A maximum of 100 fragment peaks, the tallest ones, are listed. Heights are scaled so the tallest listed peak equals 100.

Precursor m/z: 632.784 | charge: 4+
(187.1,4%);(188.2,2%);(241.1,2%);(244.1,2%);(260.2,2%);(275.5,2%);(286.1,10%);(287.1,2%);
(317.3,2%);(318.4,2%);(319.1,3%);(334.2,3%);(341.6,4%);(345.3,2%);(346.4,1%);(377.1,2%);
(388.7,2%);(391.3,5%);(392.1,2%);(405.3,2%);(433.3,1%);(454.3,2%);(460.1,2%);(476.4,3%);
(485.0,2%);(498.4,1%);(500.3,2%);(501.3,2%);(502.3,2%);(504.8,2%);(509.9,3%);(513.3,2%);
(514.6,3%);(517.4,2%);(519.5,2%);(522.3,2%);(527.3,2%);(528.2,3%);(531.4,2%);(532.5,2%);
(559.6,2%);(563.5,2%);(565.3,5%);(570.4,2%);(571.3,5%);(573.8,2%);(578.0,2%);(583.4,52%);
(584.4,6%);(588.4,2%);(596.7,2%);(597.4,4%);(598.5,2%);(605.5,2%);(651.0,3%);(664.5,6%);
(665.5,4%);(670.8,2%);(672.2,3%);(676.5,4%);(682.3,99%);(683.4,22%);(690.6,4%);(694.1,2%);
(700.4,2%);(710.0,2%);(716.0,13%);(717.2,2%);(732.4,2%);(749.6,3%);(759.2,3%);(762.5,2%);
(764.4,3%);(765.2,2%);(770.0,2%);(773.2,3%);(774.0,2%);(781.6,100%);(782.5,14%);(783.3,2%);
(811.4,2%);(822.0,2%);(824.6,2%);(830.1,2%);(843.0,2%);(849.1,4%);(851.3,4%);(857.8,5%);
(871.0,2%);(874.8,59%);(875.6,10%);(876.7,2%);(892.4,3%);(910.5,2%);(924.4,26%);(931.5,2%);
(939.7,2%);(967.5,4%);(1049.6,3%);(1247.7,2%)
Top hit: HGTDDGVVWMNWQGSWYSM[Oxidation]KK
Confidence: 70%
Alternative assignments: HGTDDGVVWM[Oxidation]NWQGSWYSMKK (25%)
Fragment ions (best match): 565.3 (b6-H2O); 583.4 (b6); 584.4 (b6 isotope); 682.3 (b7); 683.4 (b7 isotope); 716.0 (y11^2+); 781.6 (y12^2+ or b8); 874.8 (y13^2+); 924.4 (y14^2+); 967.5 (b9)

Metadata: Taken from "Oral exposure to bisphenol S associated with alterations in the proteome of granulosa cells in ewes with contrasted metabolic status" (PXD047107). The origin of the sample is Ovis aries. The study examines how chronic oral bisphenol S exposure (0 or 50 µg/kg/day) affects the granulosa cell proteome of ewes on restricted or well-fed diets, in a 2x2 design with 4 pooled biological replicates per group. Experimental condition: strain: Ile-de-France; material: granulosa cells from preovulatory follicles; fraction: gel band 2. Digestion protease: trypsin. Instrument = LTQ Orbitrap Velos. The fragment scans are low resolution (about ±0.5 m/z).